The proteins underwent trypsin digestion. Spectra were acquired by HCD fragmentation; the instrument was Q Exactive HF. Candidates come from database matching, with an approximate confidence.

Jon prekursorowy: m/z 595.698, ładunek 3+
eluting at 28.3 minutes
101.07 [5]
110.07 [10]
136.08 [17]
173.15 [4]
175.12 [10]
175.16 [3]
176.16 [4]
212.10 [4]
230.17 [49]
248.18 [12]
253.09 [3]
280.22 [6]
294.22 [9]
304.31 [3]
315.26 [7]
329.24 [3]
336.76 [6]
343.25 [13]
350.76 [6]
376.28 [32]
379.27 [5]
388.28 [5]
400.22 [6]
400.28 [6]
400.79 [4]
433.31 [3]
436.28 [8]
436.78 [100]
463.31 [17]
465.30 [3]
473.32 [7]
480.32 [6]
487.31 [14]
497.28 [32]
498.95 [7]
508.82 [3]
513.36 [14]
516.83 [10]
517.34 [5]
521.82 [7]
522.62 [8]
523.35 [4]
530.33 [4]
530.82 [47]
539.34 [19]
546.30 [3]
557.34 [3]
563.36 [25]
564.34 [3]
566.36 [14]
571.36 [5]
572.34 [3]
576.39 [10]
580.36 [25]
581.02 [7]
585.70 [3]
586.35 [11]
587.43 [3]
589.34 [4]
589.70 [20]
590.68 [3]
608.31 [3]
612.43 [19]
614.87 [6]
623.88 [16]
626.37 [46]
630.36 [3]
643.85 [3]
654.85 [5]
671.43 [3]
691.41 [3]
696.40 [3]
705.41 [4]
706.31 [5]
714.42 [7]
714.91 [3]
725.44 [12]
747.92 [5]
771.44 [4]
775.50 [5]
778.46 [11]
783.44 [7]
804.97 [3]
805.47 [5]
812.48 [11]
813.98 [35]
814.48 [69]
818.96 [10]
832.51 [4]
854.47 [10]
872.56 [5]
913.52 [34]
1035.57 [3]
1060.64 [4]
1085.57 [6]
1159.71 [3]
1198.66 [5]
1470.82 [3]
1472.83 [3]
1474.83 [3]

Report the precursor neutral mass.
M = (m/z − 1.00728) × 3 = 1784.072 Da.

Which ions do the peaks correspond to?
- 136.08: imm(Y)
- 230.17: cleaved tag
- 294.22: b(1)++
- 350.76: b(2)++
- 376.28: y(1)
- 379.27: b(3)++
- 400.22: y(9)+++
- 436.78: b(4)++
- 487.31: b(5)++
- 521.82: b(6)-H2O++
- 530.82: b(6)++
- 539.34: y(2)
- 571.36: b(7)-H2O++
- 580.36: b(7)++
- 587.43: b(1)
- 589.70: precursor-H2O+++
- 614.87: b(8)-H2O++
- 623.88: b(8)++
- 626.37: y(3)
- 696.40: b(9)-H2O++
- 705.41: b(9)++
- 725.44: y(4)
- 812.48: y(5)
- 872.56: b(4)
- 913.52: y(6)
- 1060.64: b(6)
- 1085.57: y(8)
- 1159.71: b(7)
- 1198.66: y(9)

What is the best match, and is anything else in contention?
[+229.1629]-K[+229.1629]IGDTSVSYK[+229.1629] [99%]